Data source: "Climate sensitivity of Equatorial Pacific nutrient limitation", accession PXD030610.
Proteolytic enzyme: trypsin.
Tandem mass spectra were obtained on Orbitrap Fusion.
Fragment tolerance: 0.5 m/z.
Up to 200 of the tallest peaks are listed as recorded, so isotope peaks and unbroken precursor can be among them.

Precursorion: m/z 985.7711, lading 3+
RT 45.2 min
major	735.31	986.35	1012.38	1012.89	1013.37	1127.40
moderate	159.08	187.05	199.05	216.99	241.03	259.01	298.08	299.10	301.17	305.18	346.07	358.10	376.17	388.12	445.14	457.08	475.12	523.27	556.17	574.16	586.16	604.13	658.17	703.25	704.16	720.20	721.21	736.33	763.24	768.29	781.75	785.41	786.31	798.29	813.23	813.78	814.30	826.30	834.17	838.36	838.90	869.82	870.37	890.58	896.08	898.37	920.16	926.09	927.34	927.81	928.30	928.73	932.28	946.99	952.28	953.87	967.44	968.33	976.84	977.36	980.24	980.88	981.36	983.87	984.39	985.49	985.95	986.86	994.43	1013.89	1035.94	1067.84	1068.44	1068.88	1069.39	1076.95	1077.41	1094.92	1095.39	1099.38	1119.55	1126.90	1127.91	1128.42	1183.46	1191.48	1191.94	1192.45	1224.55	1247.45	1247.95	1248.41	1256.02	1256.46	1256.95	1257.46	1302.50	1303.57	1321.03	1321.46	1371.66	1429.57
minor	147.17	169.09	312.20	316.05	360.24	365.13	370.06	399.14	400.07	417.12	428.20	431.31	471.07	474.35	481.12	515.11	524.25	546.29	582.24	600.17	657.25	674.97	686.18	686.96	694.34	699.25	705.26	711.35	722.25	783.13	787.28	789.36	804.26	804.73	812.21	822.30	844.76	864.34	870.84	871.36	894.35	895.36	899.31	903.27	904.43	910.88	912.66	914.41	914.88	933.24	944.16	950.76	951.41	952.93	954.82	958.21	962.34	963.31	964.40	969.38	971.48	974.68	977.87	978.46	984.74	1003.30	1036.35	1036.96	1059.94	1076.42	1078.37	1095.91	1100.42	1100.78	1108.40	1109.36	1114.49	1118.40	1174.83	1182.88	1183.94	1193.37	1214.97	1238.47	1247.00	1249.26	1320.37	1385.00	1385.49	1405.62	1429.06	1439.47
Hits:
#1 VSEEEETQGLDIGEHGM[Oxidation]EAYPDFASAK: 0.99
Mods: oxidation on M17
Formula: C125H187N31O50S
Calculated mass: 2954.2764 Da
Explained intensity: 22%
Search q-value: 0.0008
Neutral mass: 2954.291 Da
Order not fixed by the main ion series: G9-L10, G16-A19, P21-D22, S25-A26
Matched peaks:
- y1, 147.17
- b2, 187.05
- y3, 305.18
- b3, 316.05
- y4, 376.17
- b4, 445.14
- y5, 523.27
- y5 M+1, 524.25
- b5, 574.16
- b13 2+, 694.34
- b6, 703.25
- y7, 735.31
- y7 M+1, 736.33
- b7, 804.26
- y15 2+, 813.23
- y16 2+, 870.37
- y8, 898.37
- y8 M+1, 899.31
- b8-H2O, 914.41
- y17 2+, 927.81
- b8, 932.28
- b8 M+1, 933.24
- y9-H2O, 951.41
- y26 3+, 952.93
- b9-H2O, 971.48
- y19 2+, 1012.89
- y20 2+, 1076.42
- y21 2+, 1127.40
- y23 2+, 1256.02
- y12, 1302.50
- y12 M+1, 1303.57
- y13, 1439.47